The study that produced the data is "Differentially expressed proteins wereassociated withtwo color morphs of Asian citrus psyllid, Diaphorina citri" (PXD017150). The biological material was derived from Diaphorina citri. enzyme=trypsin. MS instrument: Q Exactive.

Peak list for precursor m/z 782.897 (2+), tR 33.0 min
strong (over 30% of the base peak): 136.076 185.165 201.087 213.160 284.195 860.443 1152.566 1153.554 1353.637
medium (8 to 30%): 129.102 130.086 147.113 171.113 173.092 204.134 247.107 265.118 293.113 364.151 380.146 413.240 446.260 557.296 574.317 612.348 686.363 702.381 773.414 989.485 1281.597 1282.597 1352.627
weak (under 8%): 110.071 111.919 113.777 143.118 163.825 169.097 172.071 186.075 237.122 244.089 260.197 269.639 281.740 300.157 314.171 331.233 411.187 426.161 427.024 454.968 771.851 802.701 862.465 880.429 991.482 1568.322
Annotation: y1 +K at 147.113, y2 +L at 260.197, y3 +A at 331.233, y4 +D at 446.260, y5 +Q at 574.317, y6 +Q at 702.381, y7 +A at 773.414, y8 +S at 860.443, y9 +E at 989.485, y10 +Y at 1152.566, y11 +E at 1281.597, y12 +A at 1352.627, b2 +LV at 213.160, b3 +A at 284.195, b4 +E at 413.240, b9 at 991.482, y1-H2O at 129.102, y1-NH3 at 130.086, y5-NH3 at 557.296, a2 at 185.165, int(VA-CO) at 143.118, int(VA) at 171.113, int(AE-CO) at 173.092, int(AE) at 201.087, int(EY-CO) at 265.118, int(EY) at 293.113, int(VAE) at 300.157, int(AEY) at 364.151, int(YES) at 380.146, Y immonium at 136.076
Shortlist: {"LVAEYESAQQDALK": "99%"}
Modified residues: none | Explained intensity: 73% | Bonds covered: 12 of 13 | Protein match: Staphylococcal nuclease domain-containing protein 1 (LOC103513620, A0A3Q0J2B4) | Species: Diaphorina citri | Stretches of unproven order: L1-V2